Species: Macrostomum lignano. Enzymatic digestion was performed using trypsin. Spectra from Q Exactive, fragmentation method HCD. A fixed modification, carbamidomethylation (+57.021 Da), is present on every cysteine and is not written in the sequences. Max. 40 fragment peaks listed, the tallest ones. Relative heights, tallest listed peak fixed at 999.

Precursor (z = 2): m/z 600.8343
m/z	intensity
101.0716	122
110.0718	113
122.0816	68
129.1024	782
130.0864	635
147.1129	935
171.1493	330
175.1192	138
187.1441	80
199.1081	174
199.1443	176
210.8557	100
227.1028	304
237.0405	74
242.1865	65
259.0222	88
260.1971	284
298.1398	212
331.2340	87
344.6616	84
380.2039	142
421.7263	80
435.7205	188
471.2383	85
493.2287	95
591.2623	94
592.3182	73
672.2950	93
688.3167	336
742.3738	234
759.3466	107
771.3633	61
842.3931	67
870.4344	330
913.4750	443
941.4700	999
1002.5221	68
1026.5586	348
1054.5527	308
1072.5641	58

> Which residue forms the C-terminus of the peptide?
K, lysine.

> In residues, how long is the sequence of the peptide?
10 amino acid residues.

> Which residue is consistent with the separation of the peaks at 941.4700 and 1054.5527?
Difference 113.0827, in line with leucine or isoleucine (L/I) (residue mass 113.0841).

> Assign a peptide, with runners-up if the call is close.
VVEREEQAIK (secure, 99%)

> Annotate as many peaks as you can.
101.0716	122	Q immonium
110.0718	113	n/a
122.0816	68	n/a
129.1024	782	y1-H2O
130.0864	635	y1-NH3
147.1129	935	y1
171.1493	330	a2
175.1192	138	n/a
187.1441	80	n/a
199.1081	174	n/a
199.1443	176	b2
210.8557	100	n/a
227.1028	304	n/a
237.0405	74	n/a
242.1865	65	y2-H2O
259.0222	88	n/a
260.1971	284	y2
298.1398	212	n/a
331.2340	87	y3
344.6616	84	n/a
380.2039	142	n/a
421.7263	80	n/a
435.7205	188	b7++
471.2383	85	b8++
493.2287	95	n/a
591.2623	94	n/a
592.3182	73	precursor-NH3++
672.2950	93	n/a
688.3167	336	n/a
742.3738	234	b6
759.3466	107	n/a
771.3633	61	n/a
842.3931	67	n/a
870.4344	330	b7
913.4750	443	a8
941.4700	999	b8
1002.5221	68	y8
1026.5586	348	a9
1054.5527	308	b9
1072.5641	58	n/a